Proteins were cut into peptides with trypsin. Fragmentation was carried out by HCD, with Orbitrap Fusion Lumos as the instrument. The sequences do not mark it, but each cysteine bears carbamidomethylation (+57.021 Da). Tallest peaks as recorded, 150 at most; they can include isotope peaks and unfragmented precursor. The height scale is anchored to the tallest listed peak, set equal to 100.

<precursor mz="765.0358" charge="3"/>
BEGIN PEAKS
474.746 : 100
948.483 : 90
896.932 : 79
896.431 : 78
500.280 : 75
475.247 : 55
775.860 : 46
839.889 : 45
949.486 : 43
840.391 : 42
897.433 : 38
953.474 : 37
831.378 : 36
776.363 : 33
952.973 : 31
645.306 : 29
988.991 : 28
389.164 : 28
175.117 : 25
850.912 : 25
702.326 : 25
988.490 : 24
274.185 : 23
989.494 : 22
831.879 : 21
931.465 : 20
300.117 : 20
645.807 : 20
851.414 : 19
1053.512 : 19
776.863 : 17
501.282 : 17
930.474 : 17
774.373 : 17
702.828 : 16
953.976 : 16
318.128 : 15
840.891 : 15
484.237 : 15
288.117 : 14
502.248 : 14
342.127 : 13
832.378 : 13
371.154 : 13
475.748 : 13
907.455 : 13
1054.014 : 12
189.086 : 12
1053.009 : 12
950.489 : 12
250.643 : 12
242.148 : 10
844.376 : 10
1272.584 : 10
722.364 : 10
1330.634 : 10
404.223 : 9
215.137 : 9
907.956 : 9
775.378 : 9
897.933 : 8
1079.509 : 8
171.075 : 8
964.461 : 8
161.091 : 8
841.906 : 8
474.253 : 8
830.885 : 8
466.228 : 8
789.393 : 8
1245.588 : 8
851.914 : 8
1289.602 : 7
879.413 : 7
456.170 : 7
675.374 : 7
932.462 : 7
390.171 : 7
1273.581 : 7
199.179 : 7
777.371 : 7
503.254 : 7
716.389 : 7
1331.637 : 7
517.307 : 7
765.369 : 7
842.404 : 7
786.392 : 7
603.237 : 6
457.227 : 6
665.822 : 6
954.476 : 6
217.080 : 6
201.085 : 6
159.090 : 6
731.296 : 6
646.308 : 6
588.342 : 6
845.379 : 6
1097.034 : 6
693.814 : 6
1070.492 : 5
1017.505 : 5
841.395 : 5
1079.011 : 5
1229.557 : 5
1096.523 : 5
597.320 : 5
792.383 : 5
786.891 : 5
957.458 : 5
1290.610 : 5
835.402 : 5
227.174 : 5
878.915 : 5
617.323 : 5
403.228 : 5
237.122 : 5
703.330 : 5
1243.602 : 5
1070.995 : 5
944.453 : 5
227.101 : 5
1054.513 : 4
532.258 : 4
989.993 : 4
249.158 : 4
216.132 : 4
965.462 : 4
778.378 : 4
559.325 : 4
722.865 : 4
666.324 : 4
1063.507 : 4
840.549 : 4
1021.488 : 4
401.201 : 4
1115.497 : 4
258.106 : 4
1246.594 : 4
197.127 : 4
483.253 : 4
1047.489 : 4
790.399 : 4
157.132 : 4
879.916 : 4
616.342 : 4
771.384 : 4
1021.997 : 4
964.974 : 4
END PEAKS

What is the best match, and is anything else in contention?
TSEALLQFNPEDPYEIRDR
Probability correct: 99%
Could also be: none in contention

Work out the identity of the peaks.
161.091 → a2
171.075 → b2-H2O
175.117 → y1
189.086 → b2
199.179 → LL-CO internal
201.085 → EA internal
217.080 → SE internal
227.101 → PE internal
227.174 → LL internal
242.148 → LQ internal
288.117 → SEA internal
300.117 → b3-H2O
318.128 → b3
342.127 → PED internal
371.154 → b4-H2O
389.164 → b4
390.171 → b4 iso1
401.201 → SEAL internal
456.170 → NPED internal
466.228 → y7-NH3²⁺
474.253 → a5
474.746 → y7²⁺
475.247 → y7²⁺ iso1
475.748 → y7²⁺ iso2
484.237 → b5-H2O
502.248 → b5
503.254 → LQFN internal
532.258 → y8²⁺
559.325 → y4
597.320 → b6-H2O
645.306 → y10²⁺
645.807 → y10²⁺ iso1
646.308 → y10²⁺ iso2
693.814 → y11-NH3²⁺
702.326 → y11²⁺
702.828 → y11²⁺ iso1
703.330 → y11²⁺ iso2
774.373 → PYEIRD internal
775.378 → PYEIRD internal iso1
775.860 → y12²⁺
776.363 → y12²⁺ iso1
776.863 → y12²⁺ iso2
777.371 → y12²⁺ iso3
830.885 → y13-H2O²⁺
831.378 → y13-NH3²⁺
831.879 → y13-NH3²⁺ iso1
832.378 → y13-NH3²⁺ iso2
839.889 → y13²⁺
840.391 → y13²⁺ iso1
840.891 → y13²⁺ iso2
841.395 → y13²⁺ iso3
896.431 → y14²⁺
896.932 → y14²⁺ iso1
897.433 → y14²⁺ iso2
897.933 → y14²⁺ iso3
930.474 → y7-H2O
931.465 → y7-NH3
932.462 → y7-NH3 iso1
944.453 → y15-NH3²⁺
948.483 → y7
949.486 → y7 iso1
950.489 → y7 iso2
952.973 → y15²⁺
953.474 → y15²⁺ iso1
953.976 → y15²⁺ iso2
954.476 → y15²⁺ iso3
988.490 → y16²⁺
988.991 → y16²⁺ iso1
989.494 → y16²⁺ iso2
989.993 → y16²⁺ iso3
1053.009 → y17²⁺
1053.512 → y17²⁺ iso1
1054.014 → y17²⁺ iso2
1054.513 → y17²⁺ iso3
1063.507 → y8
1096.523 → y18²⁺
1097.034 → y18²⁺ iso1
1272.584 → y10-NH3
1273.581 → y10-NH3 iso1
1289.602 → y10
1290.610 → y10 iso1

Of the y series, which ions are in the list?
y1, y4, y7, y8, y10, y11, y12, y13, y14, y15, y16, y17 and y18.

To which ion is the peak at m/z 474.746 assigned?
That peak, m/z 474.746, is y7²⁺: the last 7 residues (PYEIRDR), charge 2+.